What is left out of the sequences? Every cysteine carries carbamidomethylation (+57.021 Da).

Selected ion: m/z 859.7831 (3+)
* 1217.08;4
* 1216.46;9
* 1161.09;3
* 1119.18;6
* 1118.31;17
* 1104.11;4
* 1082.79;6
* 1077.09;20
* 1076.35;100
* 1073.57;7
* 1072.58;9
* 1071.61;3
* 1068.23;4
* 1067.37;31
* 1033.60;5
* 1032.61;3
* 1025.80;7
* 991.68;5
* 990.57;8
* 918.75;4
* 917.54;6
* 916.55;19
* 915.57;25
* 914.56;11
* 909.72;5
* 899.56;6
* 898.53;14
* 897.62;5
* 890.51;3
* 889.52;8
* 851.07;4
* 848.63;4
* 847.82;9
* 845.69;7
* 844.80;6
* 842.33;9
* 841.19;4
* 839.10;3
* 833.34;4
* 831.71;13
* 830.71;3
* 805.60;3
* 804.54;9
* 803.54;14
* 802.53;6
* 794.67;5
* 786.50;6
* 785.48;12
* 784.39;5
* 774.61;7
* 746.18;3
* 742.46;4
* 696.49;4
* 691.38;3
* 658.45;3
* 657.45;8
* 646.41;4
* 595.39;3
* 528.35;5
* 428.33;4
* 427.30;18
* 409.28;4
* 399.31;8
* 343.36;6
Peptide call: AGGAGIPAFFTPTGYGTLIQEGGAPVK
Reliability: 90%
Modified residues: none
Precursor error: -0.0 ppm
Bond coverage: 13 of 26
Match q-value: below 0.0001
Observed mass: 2576.327 Da
Fragment annotation: y(21)++ at 1076.35 | y(21)-H2O++ at 1067.37 | b(6) at 427.30 | b(24)++ at 1118.31 | y(9) at 898.53 | b(18)-H2O++ at 831.71 | y(8) at 785.48 | b(26)++ or y(25)-H2O++ at 1216.46 | b(10) at 889.52 | a(6) at 399.31 | y(7) at 657.45 | b(11) at 990.57 | y(8) isotope at 786.50 | b(23)++ at 1082.79 | y(9) isotope at 899.56 | y(3) at 343.36 | y(6) at 528.35 | b(11) isotope at 991.68 | y(16)++ at 794.67 | b(6)-H2O at 409.28 | b(9) at 742.46 | b(6) isotope at 428.33 | b(10) isotope at 890.51 | b(8) at 595.39 | y(7) isotope at 658.45 | y(23)++ at 1161.09 | y(15)++ at 746.18

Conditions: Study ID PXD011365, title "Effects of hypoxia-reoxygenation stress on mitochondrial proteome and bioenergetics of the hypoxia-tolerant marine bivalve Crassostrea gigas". The sample comes from Magallana gigas. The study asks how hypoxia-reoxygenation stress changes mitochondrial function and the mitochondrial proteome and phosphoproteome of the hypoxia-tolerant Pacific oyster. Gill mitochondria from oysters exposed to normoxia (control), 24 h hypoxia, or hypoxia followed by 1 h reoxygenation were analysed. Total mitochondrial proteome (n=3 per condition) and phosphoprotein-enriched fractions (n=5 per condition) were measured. Experimental condition: material: gill mitochondria; extract: phosphoprotein-enriched mitochondrial proteins. enzyme=trypsin. Fragment m/z values are accurate only to about 0.5.